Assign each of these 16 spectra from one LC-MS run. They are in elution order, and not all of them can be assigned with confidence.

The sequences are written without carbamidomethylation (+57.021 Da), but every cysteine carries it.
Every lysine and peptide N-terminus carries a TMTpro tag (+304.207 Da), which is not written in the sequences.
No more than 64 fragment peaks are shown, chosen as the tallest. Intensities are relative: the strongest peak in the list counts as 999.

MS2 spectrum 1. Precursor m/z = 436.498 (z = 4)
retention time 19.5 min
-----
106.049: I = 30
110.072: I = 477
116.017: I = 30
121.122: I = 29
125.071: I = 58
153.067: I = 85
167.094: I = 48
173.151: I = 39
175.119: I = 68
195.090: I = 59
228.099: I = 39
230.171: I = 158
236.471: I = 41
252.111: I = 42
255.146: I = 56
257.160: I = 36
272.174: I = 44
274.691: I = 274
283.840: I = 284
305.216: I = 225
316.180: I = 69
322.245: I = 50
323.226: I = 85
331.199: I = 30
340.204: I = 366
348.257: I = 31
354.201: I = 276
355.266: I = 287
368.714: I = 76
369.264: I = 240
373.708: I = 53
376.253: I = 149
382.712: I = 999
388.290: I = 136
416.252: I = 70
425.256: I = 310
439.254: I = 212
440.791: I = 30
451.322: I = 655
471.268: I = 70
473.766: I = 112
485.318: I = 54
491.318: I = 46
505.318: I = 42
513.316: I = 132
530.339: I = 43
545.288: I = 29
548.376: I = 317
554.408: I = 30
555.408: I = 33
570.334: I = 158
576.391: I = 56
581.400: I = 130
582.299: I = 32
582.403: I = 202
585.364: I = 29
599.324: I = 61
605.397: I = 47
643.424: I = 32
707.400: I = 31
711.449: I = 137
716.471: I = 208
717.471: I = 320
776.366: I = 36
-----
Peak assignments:
451.322 → y1
548.376 → y2
274.691 → y2++
605.397 → y3
376.253 → b1
513.316 → b2
257.160 → b2++
570.334 → b3
707.400 → b4
354.201 → b4++
236.471 → b4+++
382.712 → b5++
439.254 → b6++
373.708 → b5-H2O++
348.257 → a1
485.318 → a2
167.094 → int. HG-CO
195.090 → int. HG
252.111 → int. GHG
110.072 → H immonium
305.216 → whole tag
Proposed peptide: AHGHGICTGPK 0.98

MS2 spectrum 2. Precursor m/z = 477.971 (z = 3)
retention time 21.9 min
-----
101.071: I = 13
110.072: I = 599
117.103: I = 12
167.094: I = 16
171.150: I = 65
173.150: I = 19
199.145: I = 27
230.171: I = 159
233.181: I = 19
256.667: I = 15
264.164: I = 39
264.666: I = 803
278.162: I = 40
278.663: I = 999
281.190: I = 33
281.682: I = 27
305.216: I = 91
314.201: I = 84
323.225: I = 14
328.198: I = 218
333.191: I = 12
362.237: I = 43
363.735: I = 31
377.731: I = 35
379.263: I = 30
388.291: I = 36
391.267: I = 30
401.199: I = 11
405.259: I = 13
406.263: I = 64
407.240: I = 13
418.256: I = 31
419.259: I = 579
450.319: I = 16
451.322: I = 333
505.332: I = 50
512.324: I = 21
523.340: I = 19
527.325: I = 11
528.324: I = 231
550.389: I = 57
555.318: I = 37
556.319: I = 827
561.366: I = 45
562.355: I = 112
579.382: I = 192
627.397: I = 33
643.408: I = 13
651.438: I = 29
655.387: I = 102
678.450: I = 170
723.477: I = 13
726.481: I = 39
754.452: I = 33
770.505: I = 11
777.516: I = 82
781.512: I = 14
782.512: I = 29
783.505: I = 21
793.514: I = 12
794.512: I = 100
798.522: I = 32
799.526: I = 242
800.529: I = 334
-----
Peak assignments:
451.322 → y1
579.382 → y2
678.450 → y3
777.516 → y4
362.237 → b1
419.259 → b2
556.319 → b3
278.663 → b3++
655.387 → b4
328.198 → b4++
754.452 → b5
377.731 → b5++
561.366 → y2-H2O
562.355 → y2-NH3
281.682 → y2-NH3++
527.325 → y7-NH3++
391.267 → a2
528.324 → a3
627.397 → a4
171.150 → int. VV-CO
199.145 → int. VV
101.071 → Q immonium
110.072 → H immonium
305.216 → whole tag
Proposed peptide: GGHVVVQK 0.99

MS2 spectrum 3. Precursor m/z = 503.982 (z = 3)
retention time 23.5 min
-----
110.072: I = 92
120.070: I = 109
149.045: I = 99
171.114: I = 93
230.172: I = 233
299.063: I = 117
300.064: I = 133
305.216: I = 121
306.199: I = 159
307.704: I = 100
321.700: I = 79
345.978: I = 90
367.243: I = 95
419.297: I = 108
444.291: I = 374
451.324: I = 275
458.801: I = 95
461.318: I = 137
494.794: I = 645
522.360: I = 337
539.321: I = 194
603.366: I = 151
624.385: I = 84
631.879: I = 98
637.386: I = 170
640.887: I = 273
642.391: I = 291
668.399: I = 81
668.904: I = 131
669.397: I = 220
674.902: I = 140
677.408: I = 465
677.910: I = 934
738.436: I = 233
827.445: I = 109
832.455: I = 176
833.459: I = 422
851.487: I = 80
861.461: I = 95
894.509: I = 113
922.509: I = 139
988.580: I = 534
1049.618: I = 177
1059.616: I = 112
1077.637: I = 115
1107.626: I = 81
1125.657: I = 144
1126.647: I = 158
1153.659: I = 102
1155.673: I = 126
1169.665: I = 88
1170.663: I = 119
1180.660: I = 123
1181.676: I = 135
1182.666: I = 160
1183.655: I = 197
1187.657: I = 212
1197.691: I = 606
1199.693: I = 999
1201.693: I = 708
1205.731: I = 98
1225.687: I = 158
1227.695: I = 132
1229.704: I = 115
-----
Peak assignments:
451.324 → y1
522.360 → y2
637.386 → y3
738.436 → y4
1049.618 → y7
461.318 → b1
988.580 → b6
494.794 → b6++
1059.616 → b7
642.391 → b3-NH3
321.700 → b3-NH3++
305.216 → whole tag
Proposed peptide: RPTLTDAK 0.98

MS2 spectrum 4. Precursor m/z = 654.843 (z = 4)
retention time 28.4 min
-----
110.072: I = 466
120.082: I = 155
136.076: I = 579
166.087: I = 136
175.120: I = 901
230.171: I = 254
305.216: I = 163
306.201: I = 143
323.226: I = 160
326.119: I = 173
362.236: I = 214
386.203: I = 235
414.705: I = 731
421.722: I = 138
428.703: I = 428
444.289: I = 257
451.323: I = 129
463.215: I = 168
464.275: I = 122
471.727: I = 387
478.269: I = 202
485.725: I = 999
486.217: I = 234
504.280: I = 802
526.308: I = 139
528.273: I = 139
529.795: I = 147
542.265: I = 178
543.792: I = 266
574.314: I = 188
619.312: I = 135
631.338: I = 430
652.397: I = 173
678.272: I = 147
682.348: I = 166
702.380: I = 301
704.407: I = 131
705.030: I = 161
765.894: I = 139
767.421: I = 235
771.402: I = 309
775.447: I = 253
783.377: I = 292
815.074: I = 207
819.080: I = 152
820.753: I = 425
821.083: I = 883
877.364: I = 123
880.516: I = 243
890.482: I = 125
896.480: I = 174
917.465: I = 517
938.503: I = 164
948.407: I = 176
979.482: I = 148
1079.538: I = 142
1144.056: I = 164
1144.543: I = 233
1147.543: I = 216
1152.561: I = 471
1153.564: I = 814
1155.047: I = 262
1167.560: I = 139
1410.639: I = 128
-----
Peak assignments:
175.120 → y1
504.280 → y4
619.312 → y5
526.308 → y6++
765.894 → y10++
478.269 → b5++
543.792 → b6++
682.348 → b8++
783.377 → b10++
705.030 → b12+++
386.203 → y3-NH3
704.407 → b3-NH3
775.447 → b4-NH3
938.503 → b5-NH3
136.076 → Y immonium
305.216 → whole tag
Proposed peptide: RPYAYMYNSDKDTVER 0.90

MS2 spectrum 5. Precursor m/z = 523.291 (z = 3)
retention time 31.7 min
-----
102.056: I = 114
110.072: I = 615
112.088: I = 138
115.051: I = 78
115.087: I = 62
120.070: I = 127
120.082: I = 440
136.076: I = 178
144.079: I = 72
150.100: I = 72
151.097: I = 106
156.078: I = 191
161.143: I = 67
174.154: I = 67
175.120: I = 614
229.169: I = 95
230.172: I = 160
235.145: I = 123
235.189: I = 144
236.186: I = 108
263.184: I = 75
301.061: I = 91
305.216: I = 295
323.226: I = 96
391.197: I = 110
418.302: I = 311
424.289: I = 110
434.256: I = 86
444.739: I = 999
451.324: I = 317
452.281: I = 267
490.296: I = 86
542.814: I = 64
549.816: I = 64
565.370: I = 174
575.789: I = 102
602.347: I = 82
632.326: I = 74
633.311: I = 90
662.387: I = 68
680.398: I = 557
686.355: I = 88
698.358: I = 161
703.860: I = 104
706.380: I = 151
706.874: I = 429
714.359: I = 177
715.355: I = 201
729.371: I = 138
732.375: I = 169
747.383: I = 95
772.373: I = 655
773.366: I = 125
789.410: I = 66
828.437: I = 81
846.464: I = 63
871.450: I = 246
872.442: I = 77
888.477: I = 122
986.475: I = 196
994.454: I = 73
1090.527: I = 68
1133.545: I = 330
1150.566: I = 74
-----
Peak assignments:
175.120 → y1
391.197 → y3
732.375 → y6
789.410 → y7
888.477 → y8
444.739 → y8++
1150.566 → y10
575.789 → y10++
418.302 → b1
565.370 → b2
680.398 → b3
715.355 → y6-NH3
772.373 → y7-NH3
871.450 → y8-NH3
986.475 → y9-NH3
1133.545 → y10-NH3
662.387 → b3-H2O
115.051 → int. GG
102.056 → E immonium
112.088 → R-NH3 immonium
120.082 → F immonium
305.216 → whole tag
Proposed peptide: LFDVGGQRSER 0.99

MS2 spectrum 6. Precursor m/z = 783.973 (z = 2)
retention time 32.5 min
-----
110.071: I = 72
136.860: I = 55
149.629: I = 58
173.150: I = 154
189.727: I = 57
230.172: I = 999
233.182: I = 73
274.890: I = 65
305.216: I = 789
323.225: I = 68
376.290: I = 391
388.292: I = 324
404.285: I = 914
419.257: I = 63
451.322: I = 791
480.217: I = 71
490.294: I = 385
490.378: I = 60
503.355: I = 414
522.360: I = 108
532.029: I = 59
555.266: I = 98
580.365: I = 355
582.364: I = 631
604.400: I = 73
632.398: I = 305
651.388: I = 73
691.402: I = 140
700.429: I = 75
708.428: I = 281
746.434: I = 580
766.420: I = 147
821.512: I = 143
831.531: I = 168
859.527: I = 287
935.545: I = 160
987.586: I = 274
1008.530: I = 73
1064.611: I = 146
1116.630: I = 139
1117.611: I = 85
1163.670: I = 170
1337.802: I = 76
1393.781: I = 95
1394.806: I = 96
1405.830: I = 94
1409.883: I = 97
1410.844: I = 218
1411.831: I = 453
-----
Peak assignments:
451.322 → y1
580.365 → y2
708.428 → y3
821.512 → y4
935.545 → y5
1064.611 → y6
1163.670 → y7
404.285 → b1
503.355 → b2
632.398 → b3
746.434 → b4
859.527 → b5
987.586 → b6
1116.630 → b7
691.402 → y3-NH3
376.290 → a1
604.400 → a3
831.531 → a5
305.216 → whole tag
Proposed peptide: VVENLQEK 0.99

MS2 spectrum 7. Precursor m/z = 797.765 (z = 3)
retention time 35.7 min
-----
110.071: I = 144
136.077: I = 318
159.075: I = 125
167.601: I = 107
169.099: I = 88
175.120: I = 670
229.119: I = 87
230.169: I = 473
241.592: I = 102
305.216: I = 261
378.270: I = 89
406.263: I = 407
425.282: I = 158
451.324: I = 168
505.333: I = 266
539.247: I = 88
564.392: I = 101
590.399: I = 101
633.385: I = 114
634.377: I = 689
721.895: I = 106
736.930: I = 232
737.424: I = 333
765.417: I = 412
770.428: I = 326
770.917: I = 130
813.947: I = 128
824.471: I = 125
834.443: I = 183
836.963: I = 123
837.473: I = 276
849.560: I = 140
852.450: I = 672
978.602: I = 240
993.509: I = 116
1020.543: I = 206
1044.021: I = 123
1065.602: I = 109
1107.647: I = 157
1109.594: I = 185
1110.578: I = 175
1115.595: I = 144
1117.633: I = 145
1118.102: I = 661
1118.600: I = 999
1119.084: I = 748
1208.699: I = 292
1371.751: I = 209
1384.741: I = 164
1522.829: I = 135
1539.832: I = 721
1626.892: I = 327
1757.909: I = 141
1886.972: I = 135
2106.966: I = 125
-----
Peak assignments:
175.120 → y1
849.560 → y4
425.282 → y4++
978.602 → y5
1107.647 → y6
1208.699 → y7
1371.751 → y8
721.895 → y9++
1539.832 → y10
770.428 → y10++
1626.892 → y11
813.947 → y11++
1757.909 → y12
1886.972 → y13
993.509 → y14++
406.263 → b1
505.333 → b2
634.377 → b3
765.417 → b4
852.450 → b5
1020.543 → b7
590.399 → y2-NH3
1522.829 → y10-NH3
834.443 → b5-H2O
378.270 → a1
737.424 → a4
169.099 → int. PA
229.119 → int. VE
136.077 → Y immonium
305.216 → whole tag
Proposed peptide: TVEMSPAYTEEELKR 0.99

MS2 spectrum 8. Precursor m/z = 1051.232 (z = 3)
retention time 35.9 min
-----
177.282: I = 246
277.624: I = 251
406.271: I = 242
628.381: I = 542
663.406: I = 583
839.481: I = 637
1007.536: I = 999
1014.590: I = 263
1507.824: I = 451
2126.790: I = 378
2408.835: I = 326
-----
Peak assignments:
628.381 → y6
839.481 → y8
1507.824 → y14
406.271 → b1
663.406 → b4
1007.536 → b7
Proposed peptide: TGTVTQDPVQANQPLTQQTPNPGVSLR 0.60

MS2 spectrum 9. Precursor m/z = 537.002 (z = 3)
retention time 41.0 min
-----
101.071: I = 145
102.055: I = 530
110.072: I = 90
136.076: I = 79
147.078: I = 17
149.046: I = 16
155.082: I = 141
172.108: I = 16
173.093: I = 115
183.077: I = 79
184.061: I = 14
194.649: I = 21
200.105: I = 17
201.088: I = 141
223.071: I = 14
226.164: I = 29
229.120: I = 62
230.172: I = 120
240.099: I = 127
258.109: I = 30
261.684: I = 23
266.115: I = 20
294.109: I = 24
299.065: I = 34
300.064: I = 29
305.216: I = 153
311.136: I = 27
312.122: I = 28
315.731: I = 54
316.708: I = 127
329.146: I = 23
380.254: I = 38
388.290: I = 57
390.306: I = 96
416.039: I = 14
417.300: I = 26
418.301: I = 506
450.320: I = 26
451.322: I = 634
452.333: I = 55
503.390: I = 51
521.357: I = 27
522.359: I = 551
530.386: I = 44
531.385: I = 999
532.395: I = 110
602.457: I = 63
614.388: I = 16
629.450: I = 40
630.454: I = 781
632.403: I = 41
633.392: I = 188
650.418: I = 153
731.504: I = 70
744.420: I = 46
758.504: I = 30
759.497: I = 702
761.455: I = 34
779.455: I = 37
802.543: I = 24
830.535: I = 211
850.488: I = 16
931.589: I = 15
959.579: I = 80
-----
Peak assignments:
451.322 → y1
226.164 → y1++
522.359 → y2
261.684 → y2++
650.418 → y3
779.455 → y4
418.301 → b1
531.385 → b2
630.454 → b3
759.497 → b4
830.535 → b5
959.579 → b6
632.403 → y3-H2O
633.392 → y3-NH3
761.455 → y4-H2O
390.306 → a1
503.390 → a2
602.457 → a3
731.504 → a4
802.543 → a5
931.589 → a6
172.108 → int. QA-CO
173.093 → int. EA-CO
183.077 → int. EA-H2O
200.105 → int. QA
201.088 → int. EA
229.120 → int. VE
240.099 → int. EQ-H2O
258.109 → int. EQ
311.136 → int. AEQ-H2O
329.146 → int. AEQ
101.071 → Q immonium
102.055 → E immonium
305.216 → whole tag
Proposed peptide: LLVEAEQAK 0.99

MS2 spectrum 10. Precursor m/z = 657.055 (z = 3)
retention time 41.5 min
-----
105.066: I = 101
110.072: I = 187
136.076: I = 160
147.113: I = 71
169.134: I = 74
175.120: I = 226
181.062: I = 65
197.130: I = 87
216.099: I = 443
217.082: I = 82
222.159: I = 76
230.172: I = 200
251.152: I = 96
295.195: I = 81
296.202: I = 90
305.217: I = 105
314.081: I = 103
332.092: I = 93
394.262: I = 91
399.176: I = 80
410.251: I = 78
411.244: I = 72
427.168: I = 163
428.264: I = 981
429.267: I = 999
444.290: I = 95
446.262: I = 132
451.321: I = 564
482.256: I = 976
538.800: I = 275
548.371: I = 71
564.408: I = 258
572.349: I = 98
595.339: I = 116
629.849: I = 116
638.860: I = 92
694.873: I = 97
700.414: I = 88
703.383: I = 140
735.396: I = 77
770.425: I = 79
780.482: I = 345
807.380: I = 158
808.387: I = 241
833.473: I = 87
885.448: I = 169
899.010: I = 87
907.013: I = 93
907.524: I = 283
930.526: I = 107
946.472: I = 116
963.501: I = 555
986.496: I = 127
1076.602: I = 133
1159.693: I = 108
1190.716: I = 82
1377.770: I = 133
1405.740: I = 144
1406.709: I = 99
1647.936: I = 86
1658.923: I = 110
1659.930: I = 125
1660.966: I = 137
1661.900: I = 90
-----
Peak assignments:
451.321 → y1
564.408 → y2
780.482 → y4
295.195 → b2++
963.501 → b5
482.256 → b5++
1076.602 → b6
538.800 → b6++
595.339 → b7++
638.860 → b8++
1405.740 → b9
703.383 → b9++
572.349 → b2-NH3
700.414 → b3-NH3
946.472 → b5-NH3
629.849 → b8-H2O++
694.873 → b9-NH3++
305.217 → whole tag
Proposed peptide: RQQMDLISELK 0.99

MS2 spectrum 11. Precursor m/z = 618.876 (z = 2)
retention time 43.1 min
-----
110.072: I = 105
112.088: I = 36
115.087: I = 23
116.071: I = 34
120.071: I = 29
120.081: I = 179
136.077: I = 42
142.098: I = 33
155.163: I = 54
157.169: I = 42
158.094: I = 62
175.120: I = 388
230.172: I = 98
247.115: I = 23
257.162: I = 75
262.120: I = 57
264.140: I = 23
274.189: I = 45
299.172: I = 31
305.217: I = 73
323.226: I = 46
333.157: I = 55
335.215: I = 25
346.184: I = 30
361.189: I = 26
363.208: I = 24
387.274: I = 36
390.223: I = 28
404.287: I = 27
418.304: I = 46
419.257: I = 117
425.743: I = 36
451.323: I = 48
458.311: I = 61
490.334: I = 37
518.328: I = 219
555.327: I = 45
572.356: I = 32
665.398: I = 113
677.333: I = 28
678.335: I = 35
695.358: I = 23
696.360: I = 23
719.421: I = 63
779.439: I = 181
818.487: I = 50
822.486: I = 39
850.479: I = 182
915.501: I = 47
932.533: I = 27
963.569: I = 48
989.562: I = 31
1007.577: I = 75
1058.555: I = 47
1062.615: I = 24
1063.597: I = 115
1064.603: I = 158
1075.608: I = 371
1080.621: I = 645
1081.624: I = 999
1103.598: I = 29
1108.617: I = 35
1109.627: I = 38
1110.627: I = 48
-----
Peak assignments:
175.120 → y1
274.189 → y2
387.274 → y3
458.311 → y4
572.356 → y5
719.421 → y6
818.487 → y7
419.257 → b1
518.328 → b2
665.398 → b3
779.439 → b4
850.479 → b5
963.569 → b6
158.094 → y1-NH3
257.162 → y2-NH3
555.327 → y5-NH3
490.334 → a2
822.486 → a5
299.172 → int. NAL
333.157 → int. FNA
361.189 → int. VFN
112.088 → R-NH3 immonium
120.081 → F immonium
305.217 → whole tag
Proposed peptide: NVFNALVR 0.99

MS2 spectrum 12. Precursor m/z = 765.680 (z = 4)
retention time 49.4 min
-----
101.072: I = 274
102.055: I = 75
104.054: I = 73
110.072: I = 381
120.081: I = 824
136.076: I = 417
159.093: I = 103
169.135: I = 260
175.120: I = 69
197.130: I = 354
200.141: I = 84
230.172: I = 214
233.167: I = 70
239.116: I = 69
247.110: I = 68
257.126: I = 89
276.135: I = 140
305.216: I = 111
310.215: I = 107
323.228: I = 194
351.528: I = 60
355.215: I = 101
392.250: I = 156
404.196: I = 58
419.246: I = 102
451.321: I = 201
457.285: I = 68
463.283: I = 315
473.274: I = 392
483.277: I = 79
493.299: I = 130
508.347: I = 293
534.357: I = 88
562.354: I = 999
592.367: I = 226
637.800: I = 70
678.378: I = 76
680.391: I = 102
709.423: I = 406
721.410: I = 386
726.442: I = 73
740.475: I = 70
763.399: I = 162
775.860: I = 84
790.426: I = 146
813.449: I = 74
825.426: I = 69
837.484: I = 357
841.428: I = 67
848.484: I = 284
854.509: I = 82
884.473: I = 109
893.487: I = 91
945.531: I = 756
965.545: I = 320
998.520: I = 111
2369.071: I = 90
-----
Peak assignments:
451.321 → y1
508.347 → y2
680.391 → y4
848.484 → y6
945.531 → y7
473.274 → y7++
763.399 → y13++
893.487 → y15++
392.250 → b1
463.283 → b2
562.354 → b3
709.423 → b4
837.484 → b5
965.545 → b6
884.473 → y15-H2O++
534.357 → a3
169.135 → int. PV-CO
197.130 → int. PV
239.116 → int. TH
257.126 → int. QQ
276.135 → int. FQ
310.215 → int. PVI
404.196 → int. FQQ
457.285 → int. PVIF
101.072 → Q immonium
110.072 → H immonium
120.081 → F immonium
305.216 → whole tag
Proposed peptide: SAVFQQPVIFLGADVTHPPAGDGK 0.99

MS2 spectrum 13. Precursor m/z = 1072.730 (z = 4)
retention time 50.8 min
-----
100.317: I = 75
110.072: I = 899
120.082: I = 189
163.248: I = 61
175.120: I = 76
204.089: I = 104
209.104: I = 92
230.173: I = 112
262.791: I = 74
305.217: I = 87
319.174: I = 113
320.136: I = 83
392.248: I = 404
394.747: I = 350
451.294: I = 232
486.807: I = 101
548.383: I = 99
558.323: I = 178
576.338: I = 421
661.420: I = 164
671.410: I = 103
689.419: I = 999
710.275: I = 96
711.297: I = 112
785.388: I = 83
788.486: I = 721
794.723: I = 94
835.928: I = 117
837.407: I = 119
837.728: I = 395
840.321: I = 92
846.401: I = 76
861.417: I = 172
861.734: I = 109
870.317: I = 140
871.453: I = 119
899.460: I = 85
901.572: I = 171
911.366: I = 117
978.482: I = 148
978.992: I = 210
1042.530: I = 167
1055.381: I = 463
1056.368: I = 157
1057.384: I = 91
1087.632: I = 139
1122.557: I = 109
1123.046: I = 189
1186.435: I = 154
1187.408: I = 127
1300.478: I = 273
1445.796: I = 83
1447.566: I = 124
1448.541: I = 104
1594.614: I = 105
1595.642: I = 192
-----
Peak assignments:
175.120 → y1
319.174 → y3
710.275 → y6
870.317 → y7
1055.381 → y9
1186.435 → y10
1300.478 → y11
1447.566 → y12
1594.614 → y13
392.248 → b1
576.338 → b3
689.419 → b4
788.486 → b5
901.572 → b6
1087.632 → b8
835.928 → b13++
871.453 → b14++
978.482 → b16++
1042.530 → b17++
1122.557 → b18++
837.407 → b20+++
558.323 → b3-H2O
671.410 → b4-H2O
661.420 → a4
209.104 → int. HA
110.072 → H immonium
120.082 → F immonium
305.217 → whole tag
978.992 → b16++ iso1
Proposed peptide: SPSIVLADADMEHAVDQCHEALFFNMGQCCCAGSR 0.99

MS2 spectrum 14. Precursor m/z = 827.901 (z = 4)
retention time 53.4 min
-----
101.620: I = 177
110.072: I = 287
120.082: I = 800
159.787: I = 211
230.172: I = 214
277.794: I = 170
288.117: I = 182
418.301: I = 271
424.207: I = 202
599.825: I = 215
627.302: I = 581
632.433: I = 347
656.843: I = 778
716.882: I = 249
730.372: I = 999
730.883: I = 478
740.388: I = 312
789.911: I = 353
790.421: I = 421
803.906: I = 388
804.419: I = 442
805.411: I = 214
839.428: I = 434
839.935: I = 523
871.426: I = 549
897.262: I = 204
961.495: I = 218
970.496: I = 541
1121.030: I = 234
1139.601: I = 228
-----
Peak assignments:
627.302 → y4
740.388 → y5
871.426 → y6
970.496 → y7
599.825 → b7++
656.843 → b8++
730.372 → b9++
803.906 → b10++
839.428 → b11++
110.072 → H immonium
120.082 → F immonium
839.935 → b11++ iso1
Proposed peptide: WRPNQPDNFFATGEDCVVMIWHER 0.90

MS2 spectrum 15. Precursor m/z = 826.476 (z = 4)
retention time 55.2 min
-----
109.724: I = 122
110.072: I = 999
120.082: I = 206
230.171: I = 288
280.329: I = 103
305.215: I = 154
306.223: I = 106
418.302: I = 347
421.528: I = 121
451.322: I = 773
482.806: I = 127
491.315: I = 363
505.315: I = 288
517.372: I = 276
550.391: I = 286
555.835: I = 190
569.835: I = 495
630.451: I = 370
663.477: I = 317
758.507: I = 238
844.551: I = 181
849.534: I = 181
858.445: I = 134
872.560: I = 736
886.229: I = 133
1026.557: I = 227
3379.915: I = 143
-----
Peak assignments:
451.322 → y1
550.391 → y2
663.477 → y3
849.534 → y5
1026.557 → y12++
418.302 → b1
517.372 → b2
630.451 → b3
758.507 → b5
872.560 → b6
505.315 → b7++
569.835 → b8++
110.072 → H immonium
120.082 → F immonium
305.215 → whole tag
Proposed peptide: IVIAGNHELTFDKEFMADLVK 0.99

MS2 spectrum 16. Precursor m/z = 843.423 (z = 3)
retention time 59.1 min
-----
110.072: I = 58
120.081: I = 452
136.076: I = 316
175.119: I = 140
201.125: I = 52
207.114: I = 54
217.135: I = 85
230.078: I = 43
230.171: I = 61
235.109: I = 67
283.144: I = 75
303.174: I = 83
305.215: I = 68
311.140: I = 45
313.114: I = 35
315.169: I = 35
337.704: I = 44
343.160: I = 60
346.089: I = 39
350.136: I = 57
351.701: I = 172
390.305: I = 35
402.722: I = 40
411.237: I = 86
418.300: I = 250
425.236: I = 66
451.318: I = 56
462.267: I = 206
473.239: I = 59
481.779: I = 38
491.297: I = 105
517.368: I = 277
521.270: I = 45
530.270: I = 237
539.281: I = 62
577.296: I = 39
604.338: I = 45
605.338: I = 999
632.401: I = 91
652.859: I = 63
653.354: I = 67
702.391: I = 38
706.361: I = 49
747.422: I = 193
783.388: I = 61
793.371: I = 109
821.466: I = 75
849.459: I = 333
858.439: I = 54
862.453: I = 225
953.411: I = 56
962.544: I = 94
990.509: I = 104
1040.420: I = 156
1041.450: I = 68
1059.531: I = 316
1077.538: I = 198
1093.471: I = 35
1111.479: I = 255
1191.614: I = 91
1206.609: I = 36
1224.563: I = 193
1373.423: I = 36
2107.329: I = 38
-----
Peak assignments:
175.119 → y1
462.267 → y4
577.296 → y5
793.371 → y7
1111.479 → y10
1224.563 → y11
491.297 → b1
605.338 → b2
702.391 → b3
849.459 → b4
962.544 → b5
1191.614 → b7
821.466 → a4
230.078 → int. DN
343.160 → int. IDN
473.239 → int. PFID
120.081 → F immonium
305.215 → whole tag
Proposed peptide: WNPFIDNIIASCSEDTSVR 0.99

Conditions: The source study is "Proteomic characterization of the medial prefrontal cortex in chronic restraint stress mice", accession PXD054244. Species sampled: Mus musculus. Chronic restraint stress was used to model depression in mice, and proteins of the medial prefrontal cortex were compared between stressed and control mice by TMT-labelled quantitative proteomics. Differential proteins were analysed for functional enrichment, pointing to synaptic function, autophagy and Wnt2b/beta-catenin signalling. The sample: material: medial prefrontal cortex. The proteins had been digested by trypsin. Tandem mass spectra were obtained on Orbitrap Fusion Lumos.